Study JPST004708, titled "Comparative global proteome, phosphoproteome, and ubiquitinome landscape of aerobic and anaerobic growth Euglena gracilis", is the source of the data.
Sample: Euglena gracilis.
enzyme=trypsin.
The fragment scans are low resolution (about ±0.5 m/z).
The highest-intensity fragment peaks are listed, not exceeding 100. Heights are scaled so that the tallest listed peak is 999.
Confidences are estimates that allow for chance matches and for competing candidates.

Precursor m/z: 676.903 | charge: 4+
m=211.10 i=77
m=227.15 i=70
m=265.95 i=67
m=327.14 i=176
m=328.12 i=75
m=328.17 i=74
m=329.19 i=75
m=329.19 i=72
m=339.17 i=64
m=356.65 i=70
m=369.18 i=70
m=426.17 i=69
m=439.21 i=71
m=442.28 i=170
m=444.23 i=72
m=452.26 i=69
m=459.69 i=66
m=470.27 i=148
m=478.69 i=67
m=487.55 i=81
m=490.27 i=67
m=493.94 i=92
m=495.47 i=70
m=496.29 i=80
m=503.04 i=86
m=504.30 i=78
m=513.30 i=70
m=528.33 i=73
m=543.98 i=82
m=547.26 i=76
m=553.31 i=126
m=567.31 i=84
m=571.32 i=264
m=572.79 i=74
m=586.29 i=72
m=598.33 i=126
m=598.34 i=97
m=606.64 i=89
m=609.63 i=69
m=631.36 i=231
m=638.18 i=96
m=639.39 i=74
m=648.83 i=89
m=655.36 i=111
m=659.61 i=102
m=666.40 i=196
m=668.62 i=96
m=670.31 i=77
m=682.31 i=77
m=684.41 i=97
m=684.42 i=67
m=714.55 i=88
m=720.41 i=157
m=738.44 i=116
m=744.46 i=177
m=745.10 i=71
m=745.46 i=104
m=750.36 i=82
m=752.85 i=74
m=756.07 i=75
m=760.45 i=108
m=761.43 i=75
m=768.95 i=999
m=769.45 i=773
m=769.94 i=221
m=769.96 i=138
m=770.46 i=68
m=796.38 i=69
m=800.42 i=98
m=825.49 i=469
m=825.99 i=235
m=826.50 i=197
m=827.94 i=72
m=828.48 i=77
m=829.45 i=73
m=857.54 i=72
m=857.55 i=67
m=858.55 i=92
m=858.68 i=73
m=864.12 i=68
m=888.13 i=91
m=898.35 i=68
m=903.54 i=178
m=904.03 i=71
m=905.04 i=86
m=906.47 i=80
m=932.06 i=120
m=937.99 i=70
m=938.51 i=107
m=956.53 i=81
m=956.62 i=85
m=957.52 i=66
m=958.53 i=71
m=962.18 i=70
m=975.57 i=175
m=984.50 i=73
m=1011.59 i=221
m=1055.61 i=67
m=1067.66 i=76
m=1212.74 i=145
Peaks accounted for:
- y_3 +K(+114.04)K(+114.04)K, 631.36
- y_4 +L, 744.46
- y_5 +L, 857.54
- y_6 +V, 956.62
- y_8 +QQ, 1212.74
- y_10^2 +NI, 720.41
- y_11^2 +P, 768.95
- y_12^2 +L, 825.49
- y_14^2 +GV, 903.54
- y_15^2 +G, 932.06
- y_16^2 +S, 975.57
- y_17^2 +A, 1011.59
- b_2 +LL, 227.15
- b_5 +SGV, 470.27
- b_6 +T, 571.32
- b_7 +I, 684.41
- b_12, 1055.61
- b_12^2, 528.33
- b_5-18, 452.26
- b_6-18, 553.31
- b_7-18, 666.40
- a_5, 442.28
- b_11-18 or y_6-18, 938.51
- y_6 isotope, 957.52
Proposed peptide: LLSGVTIASGGVLPNIQQVLLK(+114.04)K(+114.04)K
Certainty: 70%
Next best: another sequence or form 30%
Neutral mass: 2703.583 Da